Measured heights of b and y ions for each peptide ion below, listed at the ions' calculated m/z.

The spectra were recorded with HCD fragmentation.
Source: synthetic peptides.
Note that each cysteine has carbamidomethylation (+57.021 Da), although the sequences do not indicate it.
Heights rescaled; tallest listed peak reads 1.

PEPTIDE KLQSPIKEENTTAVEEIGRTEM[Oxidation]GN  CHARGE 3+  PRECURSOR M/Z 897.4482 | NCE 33
> [133.061]=0.613 [y1]
> [190.082]=0.161 [y2]
> [242.186]=0.287 [b2]
> [337.118]=0.300 [y3]
> [370.245]=0.745 [b3]
> [457.277]=0.507 [b4]
> [667.414]=0.705 [b6]
> [720.888]=0.456 [b13 2+]
> [780.331]=1.000 [y7]
> [893.415]=0.726 [y8]
> [899.465]=0.331 [b16 2+]
> [1022.457]=0.761 [y9]
> [1053.594]=0.208 [b9]
> [1151.500]=0.923 [y10]
> [1250.568]=0.429 [y11]
> [1321.605]=0.260 [y12]

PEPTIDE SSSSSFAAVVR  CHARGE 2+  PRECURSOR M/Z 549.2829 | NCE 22
> [175.071]=0.023 [b2]
> [262.103]=0.445 [b3]
> [349.135]=0.559 [b4]
> [375.219]=0.065 [y7 2+]
> [418.735]=0.058 [y8 2+]
> [749.430]=1.000 [y7]
> [836.462]=0.371 [y8]

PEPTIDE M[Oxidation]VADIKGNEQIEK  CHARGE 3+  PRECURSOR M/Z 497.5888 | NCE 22
> [147.113]=0.037 [y1]
> [247.111]=0.163 [b2]
> [259.153]=0.003 [y4 2+]
> [276.155]=0.020 [y2]
> [318.148]=0.043 [b3]
> [323.674]=0.002 [y5 2+]
> [337.681]=0.006 [b6 2+]
> [389.239]=0.019 [y3]
> [409.206]=0.015 [y7 2+]
> [423.213]=0.003 [b8 2+]
> [433.175]=0.098 [b4]
> [473.254]=0.066 [y8 2+]
> [487.734]=0.006 [b9 2+]
> [517.298]=0.018 [y4]
> [529.796]=0.409 [y9 2+]
> [546.259]=0.011 [b5]
> [551.763]=0.019 [b10 2+]
> [587.309]=0.157 [y10 2+]
> [608.306]=0.008 [b11 2+]
> [622.828]=1.000 [y11 2+]
> [646.341]=0.008 [y5]
> [672.362]=0.112 [y12 2+]
> [674.354]=0.003 [b6]
> [760.384]=0.005 [y6]
> [817.405]=0.051 [y7]
> [945.500]=0.006 [y8]

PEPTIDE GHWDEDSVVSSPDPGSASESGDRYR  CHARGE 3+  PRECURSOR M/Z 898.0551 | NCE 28
> [195.088]=0.398 [b2]
> [247.645]=0.048 [y3 2+]
> [381.167]=0.114 [b3]
> [494.283]=0.027 [y3]
> [496.194]=0.061 [b4]
> [641.295]=1.000 [y12 2+]
> [740.263]=0.038 [b6]
> [747.334]=0.053 [y14 2+]
> [790.850]=0.030 [y15 2+]
> [834.366]=0.110 [y16 2+]
> [883.901]=0.086 [y17 2+]
> [926.364]=0.037 [b8]
> [933.435]=0.035 [y18 2+]
> [976.951]=0.094 [y19 2+]
> [1025.432]=0.064 [b9]
> [1034.464]=0.097 [y20 2+]
> [1098.986]=0.051 [y21 2+]
> [1156.499]=0.147 [y22 2+]
> [1199.496]=0.023 [b11]
> [1249.539]=0.279 [y23 2+]
> [1281.582]=0.138 [y12]
> [1411.576]=0.069 [b13]

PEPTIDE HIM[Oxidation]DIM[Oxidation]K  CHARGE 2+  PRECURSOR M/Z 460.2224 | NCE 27
> [147.113]=0.794 [y1]
> [251.150]=0.977 [b2]
> [294.148]=0.675 [y2]
> [313.652]=0.210 [b5 2+]
> [407.232]=0.824 [y3]
> [513.213]=0.982 [b4]
> [626.297]=0.951 [b5]
> [669.295]=1.000 [y5]
> [773.332]=0.451 [b6]
> [782.379]=0.811 [y6]

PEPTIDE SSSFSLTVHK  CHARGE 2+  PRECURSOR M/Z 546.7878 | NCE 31
> [147.113]=0.459 [y1]
> [175.071]=0.466 [b2]
> [262.103]=0.088 [b3]
> [284.172]=0.397 [y2]
> [383.240]=0.181 [y3]
> [416.240]=0.151 [y7 2+]
> [459.756]=0.437 [y8 2+]
> [484.288]=0.292 [y4]
> [503.272]=0.224 [y9 2+]
> [597.372]=0.323 [y5]
> [684.404]=1.000 [y6]
> [831.472]=0.456 [y7]
> [918.504]=0.503 [y8]

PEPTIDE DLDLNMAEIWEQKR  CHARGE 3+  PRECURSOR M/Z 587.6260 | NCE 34
> [175.119]=0.368 [y1]
> [229.118]=1.000 [b2]
> [303.214]=0.081 [y2]
> [344.145]=0.681 [b3]
> [373.701]=0.064 [y5 2+]
> [430.243]=0.077 [y6 2+]
> [431.272]=0.163 [y3]
> [494.764]=0.078 [y7 2+]
> [530.283]=0.223 [y8 2+]
> [560.315]=0.240 [y4]
> [571.272]=0.015 [b5]
> [595.803]=0.226 [y9 2+]
> [652.824]=0.382 [y10 2+]
> [702.313]=0.010 [b6]
> [709.366]=0.206 [y11 2+]
> [746.394]=0.533 [y5]
> [766.880]=0.454 [y12 2+]
> [859.478]=0.253 [y6]
> [988.521]=0.286 [y7]
> [1059.558]=0.309 [y8]
> [1190.599]=0.079 [y9]
> [1304.642]=0.015 [y10]

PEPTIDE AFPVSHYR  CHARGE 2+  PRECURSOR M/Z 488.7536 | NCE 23
> [175.119]=0.001 [y1]
> [219.113]=0.067 [b2]
> [281.640]=0.002 [y4 2+]
> [316.166]=0.008 [b3]
> [338.182]=0.003 [y2]
> [379.701]=1.000 [y6 2+]
> [415.234]=0.002 [b4]
> [453.235]=0.035 [y7 2+]
> [475.241]=0.008 [y3]
> [502.266]=0.002 [b5]
> [562.273]=0.053 [y4]
> [661.342]=0.027 [y5]
> [758.394]=0.236 [y6]